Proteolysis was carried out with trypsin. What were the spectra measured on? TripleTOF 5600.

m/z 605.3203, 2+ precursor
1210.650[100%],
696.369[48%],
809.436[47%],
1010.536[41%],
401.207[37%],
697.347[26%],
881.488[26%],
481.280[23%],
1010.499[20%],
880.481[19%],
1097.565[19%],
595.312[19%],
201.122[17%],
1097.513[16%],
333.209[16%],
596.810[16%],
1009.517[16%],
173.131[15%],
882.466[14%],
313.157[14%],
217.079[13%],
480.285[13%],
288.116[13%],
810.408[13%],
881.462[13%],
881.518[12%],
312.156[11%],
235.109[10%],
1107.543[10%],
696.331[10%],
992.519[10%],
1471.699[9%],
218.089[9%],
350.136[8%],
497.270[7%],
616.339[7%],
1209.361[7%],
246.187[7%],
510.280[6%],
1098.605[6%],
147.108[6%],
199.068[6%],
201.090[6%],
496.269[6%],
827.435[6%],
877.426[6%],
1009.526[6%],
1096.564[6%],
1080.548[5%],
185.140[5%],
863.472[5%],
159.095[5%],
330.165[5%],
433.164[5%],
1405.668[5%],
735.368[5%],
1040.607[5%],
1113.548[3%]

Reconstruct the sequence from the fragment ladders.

The precursor at m/z 605.3203 with charge 2+ has a neutral mass of 1208.626 Da.

y ladder, read from the C-terminal end, beginning with water plus a proton (19.018):
y(n) 333.209: +314.191 = tentatively K + W, order unknown
y(n) 480.285: +147.076 = F
y(n) 595.312: +115.027 = D
y(n) 696.369: +101.057 = T
y(n) 809.436: +113.067 = L/I
y(n) 880.481: +71.045 = A
y(n) 1009.517: +129.036 = E
y(n) 1096.564: +87.047 = S
Gap from the last y ion to MH+: 113.07 = L/I

For the b series, read from the N-terminus and start from a proton (1.007):
b2 201.122: +200.115 = tentatively L/I + S, or T + V, order unknown
b3 330.165: +129.043 = E
b4 401.207: +71.042 = A
b(n) 877.426: +476.219 = a gap (residues unknown)
Remainder from the last b ion to MH+ minus water: 314.20 = a gap (residues unknown)

These singly charged ions give only part of the sequence: LSEALTDF[314.191]. L is written for L/I.

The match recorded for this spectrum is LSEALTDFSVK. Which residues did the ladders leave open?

SVK accounts for the 314.191 gap (calc. 314.195).
The whole peptide comes to 1208.629 Da, against 1208.626 measured.

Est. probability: 99%
Annotation: 173.13 is a2; 201.12 is b2; 288.12 is int. SEA; 312.16 is b3-18; 330.17 is b3; 333.21 is y3; 350.14 is int. DFS; 401.21 is b4; 480.29 is y4; 496.27 is b5-18; 595.31 is y5; 596.81 is parent-17^2+; 696.37 is y6; 809.44 is y7; 877.43 is b8; 880.48 is y8; 1009.52 is y9; 1096.56 is y10